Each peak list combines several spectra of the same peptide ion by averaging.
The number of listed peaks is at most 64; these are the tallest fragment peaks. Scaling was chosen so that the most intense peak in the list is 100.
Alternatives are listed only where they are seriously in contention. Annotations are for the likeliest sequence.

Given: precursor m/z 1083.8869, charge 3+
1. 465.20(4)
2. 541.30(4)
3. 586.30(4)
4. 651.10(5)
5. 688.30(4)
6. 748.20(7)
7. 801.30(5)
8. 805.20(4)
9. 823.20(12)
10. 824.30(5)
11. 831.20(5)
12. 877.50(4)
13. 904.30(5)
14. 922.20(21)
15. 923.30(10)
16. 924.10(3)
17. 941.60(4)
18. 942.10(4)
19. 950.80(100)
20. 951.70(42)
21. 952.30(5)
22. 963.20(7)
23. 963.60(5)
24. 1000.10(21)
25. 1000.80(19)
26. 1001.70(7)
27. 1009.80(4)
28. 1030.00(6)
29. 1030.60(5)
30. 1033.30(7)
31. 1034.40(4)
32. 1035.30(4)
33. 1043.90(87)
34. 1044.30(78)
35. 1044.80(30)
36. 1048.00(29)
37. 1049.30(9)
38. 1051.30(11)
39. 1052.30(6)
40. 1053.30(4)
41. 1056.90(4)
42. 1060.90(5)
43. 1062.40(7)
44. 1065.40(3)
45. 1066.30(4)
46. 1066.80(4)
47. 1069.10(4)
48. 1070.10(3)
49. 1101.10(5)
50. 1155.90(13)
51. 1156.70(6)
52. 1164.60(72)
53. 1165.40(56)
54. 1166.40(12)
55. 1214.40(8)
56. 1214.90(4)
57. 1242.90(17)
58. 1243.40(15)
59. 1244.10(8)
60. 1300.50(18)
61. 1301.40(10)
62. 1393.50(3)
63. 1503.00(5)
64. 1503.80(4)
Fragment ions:
586.30 y5
831.20 y16^2
950.80 y19^2
1000.10 y20^2
1043.90 y21^2
1214.40 y24^2
1242.90 y25^2
1300.50 y26^2
1393.50 y28^2
465.20 b4
651.10 b6
823.20 b8
922.20 b9
1051.30 b10
748.20 b7-18
805.20 b8-18
1033.30 b10-18
1155.90 b24^2 or y23-18^2
1164.60 y23^2 or b11
824.30 b8 iso1
923.30 b9 iso1
1034.40 b10-18 iso1
1052.30 b10 iso1
Putative peptide: C(+39.99)GYTGEDGVEISVPAAGAVHLATALLKNPEVK [90%]
Calculated mass: 3248.6387 Da
Share of listed intensity explained: 50%
Cleavages seen: 11 of 31
Stretches of unproven order: C1-T4, G5-E6, P14-A16, G17-K27, N28-K32

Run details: The sample was obtained from Rattus norvegicus. Tandem mass spectra were obtained by CID. Fragment masses are of low resolution, good to about 0.5 m/z.